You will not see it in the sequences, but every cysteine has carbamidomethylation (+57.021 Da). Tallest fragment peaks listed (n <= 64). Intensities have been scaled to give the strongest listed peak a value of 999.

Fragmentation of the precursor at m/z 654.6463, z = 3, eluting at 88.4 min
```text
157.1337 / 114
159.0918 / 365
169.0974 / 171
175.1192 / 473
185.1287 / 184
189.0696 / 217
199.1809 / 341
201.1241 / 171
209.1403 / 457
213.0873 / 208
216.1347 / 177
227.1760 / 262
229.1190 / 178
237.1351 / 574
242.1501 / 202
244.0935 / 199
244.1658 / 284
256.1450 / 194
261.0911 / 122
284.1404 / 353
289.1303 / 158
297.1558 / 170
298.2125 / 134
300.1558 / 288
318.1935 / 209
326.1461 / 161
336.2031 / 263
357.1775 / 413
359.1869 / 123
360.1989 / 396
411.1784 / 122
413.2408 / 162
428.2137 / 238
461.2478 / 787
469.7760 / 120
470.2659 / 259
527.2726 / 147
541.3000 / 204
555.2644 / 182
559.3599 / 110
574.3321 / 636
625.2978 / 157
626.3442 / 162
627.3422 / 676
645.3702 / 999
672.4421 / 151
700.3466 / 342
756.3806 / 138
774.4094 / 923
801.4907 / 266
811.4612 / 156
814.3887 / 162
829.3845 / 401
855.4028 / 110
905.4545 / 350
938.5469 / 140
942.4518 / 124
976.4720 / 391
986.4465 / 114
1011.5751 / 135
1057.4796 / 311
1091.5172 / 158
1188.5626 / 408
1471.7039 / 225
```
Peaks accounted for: 159.0918 [Imm-W], 175.1192 [y_1+], 189.0696 [b_2+], 360.1989 [y_3+], 461.2478 [y_4+], 574.3321 [y_5+], 645.3702 [y_6+], 774.4094 [y_7+], 905.4545 [y_8+], 986.4465 [b_9+], 1057.4796 [b_10+], 1091.5172 [y_10+], 1188.5626 [y_11+], 1471.7039 [y_13+]
Candidates:
  MGSSKPWPDAMEALTGQR | 0.99
Modified residues: none
Monoisotopic mass: 1960.9135 Da
Precursor error: +1.8 ppm
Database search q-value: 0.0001
Taxon: Bombyx mori
Observed mass: 1960.917 Da
Residues whose order the peaks leave open: M1-G2, S3-K5, P6-W7, G16-Q17

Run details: Source organism: Bombyx mori. The sample: material: whole animal; time: egg, freshly laid (white); stage: egg. Digestion of the proteins employed trypsin. The fragmentation method was HCD, and the measurements were made on Orbitrap Exploris 480.